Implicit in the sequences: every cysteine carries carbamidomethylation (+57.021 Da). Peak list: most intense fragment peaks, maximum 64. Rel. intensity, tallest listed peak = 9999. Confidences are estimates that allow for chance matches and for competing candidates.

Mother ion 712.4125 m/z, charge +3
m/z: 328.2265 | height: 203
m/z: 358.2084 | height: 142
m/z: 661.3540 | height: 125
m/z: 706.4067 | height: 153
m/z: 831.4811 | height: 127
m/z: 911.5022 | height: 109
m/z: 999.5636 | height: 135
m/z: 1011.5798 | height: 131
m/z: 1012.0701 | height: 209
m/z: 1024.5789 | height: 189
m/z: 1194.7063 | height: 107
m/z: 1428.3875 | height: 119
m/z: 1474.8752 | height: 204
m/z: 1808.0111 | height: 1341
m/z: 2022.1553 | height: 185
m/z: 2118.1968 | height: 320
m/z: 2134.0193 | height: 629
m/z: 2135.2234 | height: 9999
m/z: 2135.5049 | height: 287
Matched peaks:
358.21: y3
1474.88: y13
1808.01: y16
2022.16: y17
1011.58: y17 2+
328.23: b2
661.35: b5
911.50: b7
1024.58: b8
1194.71: b10
706.41: p-H2O 3+
2135.22: p
First choice: IK[hydroxyisobutyryl]FADIHIIGDINIKPNK [weak, 40%]; or something unlisted [weak, 60%]
Observed mass: 2134.216 Da

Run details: This one is from Mus musculus. The sample: material: kidney. The digest was prepared with trypsin. MS used: timsTOF Pro. Fragment m/z values are singly charged equivalents where a charge could be assigned, and as recorded otherwise.